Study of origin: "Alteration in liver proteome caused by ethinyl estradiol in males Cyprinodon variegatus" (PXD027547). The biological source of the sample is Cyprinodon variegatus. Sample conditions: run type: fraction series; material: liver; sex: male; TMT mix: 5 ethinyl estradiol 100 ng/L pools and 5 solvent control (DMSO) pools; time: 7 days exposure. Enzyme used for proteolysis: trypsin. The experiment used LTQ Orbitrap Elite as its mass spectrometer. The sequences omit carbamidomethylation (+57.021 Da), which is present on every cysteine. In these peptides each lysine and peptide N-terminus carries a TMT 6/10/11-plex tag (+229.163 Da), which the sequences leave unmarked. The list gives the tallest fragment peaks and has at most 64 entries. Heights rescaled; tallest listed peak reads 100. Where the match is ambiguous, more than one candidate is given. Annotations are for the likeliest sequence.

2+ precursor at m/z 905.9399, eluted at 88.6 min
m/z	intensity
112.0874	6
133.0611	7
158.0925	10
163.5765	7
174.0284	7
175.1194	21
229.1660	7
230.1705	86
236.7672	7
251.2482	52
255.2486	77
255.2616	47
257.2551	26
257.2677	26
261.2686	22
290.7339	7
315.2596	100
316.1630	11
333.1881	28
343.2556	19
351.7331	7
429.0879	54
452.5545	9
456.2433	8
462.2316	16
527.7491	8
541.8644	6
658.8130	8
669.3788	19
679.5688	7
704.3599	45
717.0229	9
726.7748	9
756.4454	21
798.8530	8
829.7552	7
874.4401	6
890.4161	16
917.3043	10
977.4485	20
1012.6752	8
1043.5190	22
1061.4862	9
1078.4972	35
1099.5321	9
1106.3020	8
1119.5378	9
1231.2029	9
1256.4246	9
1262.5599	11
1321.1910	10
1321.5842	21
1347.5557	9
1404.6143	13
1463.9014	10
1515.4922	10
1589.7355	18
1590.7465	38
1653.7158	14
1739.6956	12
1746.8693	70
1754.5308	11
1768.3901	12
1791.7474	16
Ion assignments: 175.1194 -> y1 +R | 333.1881 -> y3 +TG | 462.2316 -> y4 +E | 704.3599 -> y6 +LE | 890.4161 -> y8 +AD | 977.4485 -> y9 +S | 1078.4972 -> y10 +T | 1321.5842 -> y13 +GAD | 343.2556 -> b1 +I | 158.0925 -> y1-NH3 | 316.1630 -> y3-NH3 | 1061.4862 -> y10-NH3 | 669.3788 -> b5-CH4SO | 1043.5190 -> b9-CH4SO | 315.2596 -> a1 | 112.0874 -> imm R-NH3 | 230.1705 -> cleaved tag
Leading candidate: IM(ox)GADTSADLEETGR [near certain, 99%]
Modified residues: oxidation on M2; Molecular formula: C70[13C]4H124N19[15N]O30S; Calculated monoisotopic mass: 1809.8617 Da; Error: +1.9 ppm; Explained intensity: 38%; Observed mass: 1809.865 Da; Residues the ladder does not order: G3-D5, A8-D9, L10-E11, T13-G14